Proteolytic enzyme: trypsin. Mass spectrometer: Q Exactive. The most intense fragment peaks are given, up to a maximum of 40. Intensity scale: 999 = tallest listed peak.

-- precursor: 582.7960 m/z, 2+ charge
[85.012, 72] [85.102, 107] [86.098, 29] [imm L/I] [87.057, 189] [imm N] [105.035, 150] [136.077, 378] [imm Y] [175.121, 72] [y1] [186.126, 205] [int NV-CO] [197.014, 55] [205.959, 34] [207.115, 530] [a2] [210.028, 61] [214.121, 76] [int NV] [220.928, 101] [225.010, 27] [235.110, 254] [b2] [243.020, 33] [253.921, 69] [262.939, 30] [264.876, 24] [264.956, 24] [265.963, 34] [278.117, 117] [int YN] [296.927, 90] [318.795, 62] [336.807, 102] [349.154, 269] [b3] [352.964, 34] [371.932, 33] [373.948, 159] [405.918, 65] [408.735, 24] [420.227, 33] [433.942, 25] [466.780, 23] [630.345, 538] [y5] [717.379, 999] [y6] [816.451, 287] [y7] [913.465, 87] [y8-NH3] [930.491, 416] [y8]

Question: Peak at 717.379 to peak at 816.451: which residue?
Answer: The match is valine (V): gap 99.072, residue mass 99.068.

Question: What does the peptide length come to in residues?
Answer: Residues: 10.

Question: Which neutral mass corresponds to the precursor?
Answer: That works out to 1163.577 Da: (m/z − 1.00728) × 2.

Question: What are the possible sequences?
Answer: AYNVSPNMLR 99%